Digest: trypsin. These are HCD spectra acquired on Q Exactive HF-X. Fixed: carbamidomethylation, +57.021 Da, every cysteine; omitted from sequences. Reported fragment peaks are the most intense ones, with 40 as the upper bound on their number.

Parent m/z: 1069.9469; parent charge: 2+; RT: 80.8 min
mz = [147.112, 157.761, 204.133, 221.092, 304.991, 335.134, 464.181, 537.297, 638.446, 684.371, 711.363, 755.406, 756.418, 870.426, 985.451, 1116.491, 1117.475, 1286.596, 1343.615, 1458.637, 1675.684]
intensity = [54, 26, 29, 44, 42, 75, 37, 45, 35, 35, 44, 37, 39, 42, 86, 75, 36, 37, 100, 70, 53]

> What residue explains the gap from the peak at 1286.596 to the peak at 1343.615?
The step is 57.019; glycine (G) has residue mass 57.021 and matches it.

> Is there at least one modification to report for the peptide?
No.

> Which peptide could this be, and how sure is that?
YGNDGCEGGLMDDAFNYIK
Confidence: 0.99

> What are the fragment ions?
147.112 (y1), 221.092 (b2), 335.134 (b3), 537.297 (y4), 684.371 (y5), 755.406 (y6), 870.426 (y7), 985.451 (y8), 1116.491 (y9), 1286.596 (y11), 1343.615 (y12)